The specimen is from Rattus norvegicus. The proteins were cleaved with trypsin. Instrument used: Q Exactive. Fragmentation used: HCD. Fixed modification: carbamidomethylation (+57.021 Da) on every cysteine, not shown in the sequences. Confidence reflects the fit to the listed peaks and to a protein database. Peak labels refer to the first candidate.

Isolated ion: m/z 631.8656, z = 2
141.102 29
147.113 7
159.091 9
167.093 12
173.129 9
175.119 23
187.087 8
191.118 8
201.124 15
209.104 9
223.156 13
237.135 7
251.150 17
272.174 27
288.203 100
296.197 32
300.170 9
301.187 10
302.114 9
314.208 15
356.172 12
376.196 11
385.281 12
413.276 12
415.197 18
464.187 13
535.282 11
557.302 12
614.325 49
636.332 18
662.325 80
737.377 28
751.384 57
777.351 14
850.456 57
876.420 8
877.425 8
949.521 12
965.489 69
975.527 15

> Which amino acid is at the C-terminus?
R = arginine.

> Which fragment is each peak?
175.119 (y(1) +R) | 288.203 (y(2) +I) | 557.302 (y(5) +PGD) | 614.325 (y(6) +G) | 751.384 (y(7) +H) | 376.196 (y(7)²⁺) | 850.456 (y(8) +V) | 949.521 (y(9) +V) | 201.124 (b(2) +LS) | 314.208 (b(3) +L) | 413.276 (b(4) +V) | 975.527 (b(10)) | 296.197 (b(3)-H2O) | 173.129 (a(2)) | 385.281 (a(4)) | 237.135 (VH internal)

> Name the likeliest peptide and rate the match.
LSLVVHGPGDIR
Reliability: 99%

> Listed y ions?
y1, y2, y5, y6, y7, y8 and y9.

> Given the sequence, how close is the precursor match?
The calculated m/z is 631.8644, so the error is +1.9 ppm.

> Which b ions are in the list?
b2, b3, b4 and b10.